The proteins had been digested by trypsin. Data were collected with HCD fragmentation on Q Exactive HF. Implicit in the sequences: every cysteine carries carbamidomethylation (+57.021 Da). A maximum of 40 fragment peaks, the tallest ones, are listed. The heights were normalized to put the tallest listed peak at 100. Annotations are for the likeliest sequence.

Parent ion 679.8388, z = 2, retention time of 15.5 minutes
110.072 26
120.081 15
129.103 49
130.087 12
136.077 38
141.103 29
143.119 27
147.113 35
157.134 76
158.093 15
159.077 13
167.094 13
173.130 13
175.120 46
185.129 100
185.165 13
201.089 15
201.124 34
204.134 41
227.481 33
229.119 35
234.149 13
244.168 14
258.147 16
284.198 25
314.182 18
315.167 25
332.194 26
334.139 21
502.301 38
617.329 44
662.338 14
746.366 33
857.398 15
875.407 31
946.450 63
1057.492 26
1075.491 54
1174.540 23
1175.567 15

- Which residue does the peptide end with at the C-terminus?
  K (lysine).

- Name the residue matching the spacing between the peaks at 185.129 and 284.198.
  Gap: 99.069 | Match: valine (V) | Residue mass: 99.068

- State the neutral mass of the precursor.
  1357.663 Da [(m/z − 1.00728) × 2].

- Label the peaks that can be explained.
  147.113 [y1] | 204.134 [y2] | 332.194 [y3] | 502.301 [y5] | 617.329 [y6] | 746.366 [y7] | 875.407 [y8] | 946.450 [y9] | 1075.491 [y10] | 185.129 [b2] | 284.198 [b3] | 857.398 [b8] | 129.103 [y1-H2O] | 130.087 [y1-NH3] | 314.182 [y3-H2O] | 315.167 [y3-NH3] | 1057.492 [y10-H2O] | 157.134 [a2] | 201.089 [EA internal] | 201.124 [VE-CO internal] | 229.119 [VE internal]

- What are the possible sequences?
  ALVEAEEN[+0.9840]GIQGK, probability 98%

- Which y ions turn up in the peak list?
  y1, y2, y3, y5, y6, y7, y8, y9 and y10.

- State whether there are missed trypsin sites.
  Zero missed sites.

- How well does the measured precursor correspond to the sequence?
  A theoretical m/z of 679.8435 puts the error at -7.0 ppm.